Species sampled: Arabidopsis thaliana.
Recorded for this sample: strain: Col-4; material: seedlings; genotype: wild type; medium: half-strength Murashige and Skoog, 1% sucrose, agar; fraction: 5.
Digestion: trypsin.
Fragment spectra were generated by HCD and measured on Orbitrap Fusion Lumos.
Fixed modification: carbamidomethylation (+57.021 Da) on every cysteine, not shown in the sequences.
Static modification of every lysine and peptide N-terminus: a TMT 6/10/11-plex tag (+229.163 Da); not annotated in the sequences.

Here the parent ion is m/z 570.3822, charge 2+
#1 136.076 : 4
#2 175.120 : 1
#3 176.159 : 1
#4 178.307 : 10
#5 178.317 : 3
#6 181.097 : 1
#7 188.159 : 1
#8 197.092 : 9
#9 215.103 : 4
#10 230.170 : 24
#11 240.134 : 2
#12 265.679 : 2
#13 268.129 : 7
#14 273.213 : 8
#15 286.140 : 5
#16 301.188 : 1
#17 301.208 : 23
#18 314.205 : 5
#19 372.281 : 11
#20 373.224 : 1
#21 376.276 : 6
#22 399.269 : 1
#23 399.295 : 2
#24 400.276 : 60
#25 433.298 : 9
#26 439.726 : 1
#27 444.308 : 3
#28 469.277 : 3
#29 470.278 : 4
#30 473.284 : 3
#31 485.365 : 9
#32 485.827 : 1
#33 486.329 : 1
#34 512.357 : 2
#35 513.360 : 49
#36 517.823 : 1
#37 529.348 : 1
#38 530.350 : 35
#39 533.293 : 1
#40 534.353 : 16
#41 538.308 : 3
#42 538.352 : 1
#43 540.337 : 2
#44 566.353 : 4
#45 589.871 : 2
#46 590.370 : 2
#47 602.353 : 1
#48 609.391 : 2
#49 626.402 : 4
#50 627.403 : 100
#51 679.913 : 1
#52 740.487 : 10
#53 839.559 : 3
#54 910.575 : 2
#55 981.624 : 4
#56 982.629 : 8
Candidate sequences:
  AVIPPGK: very high
Modifications: only the fixed ones
Calculated mass: 1138.7480 Da
Precursor error: +1.6 ppm
Order not shown by the fragments: none
Fragment assignments: y4 (627.403), b2 (400.276), b3 (513.360), y3 (530.350), intact tag (230.170), b1 (301.208), a2 (372.281), y5 (740.487), y2 (433.298), a3 (485.365), a1 (273.213), y1 (376.276), y4 2+ (314.205), y6 (839.559), y4-H2O (609.391)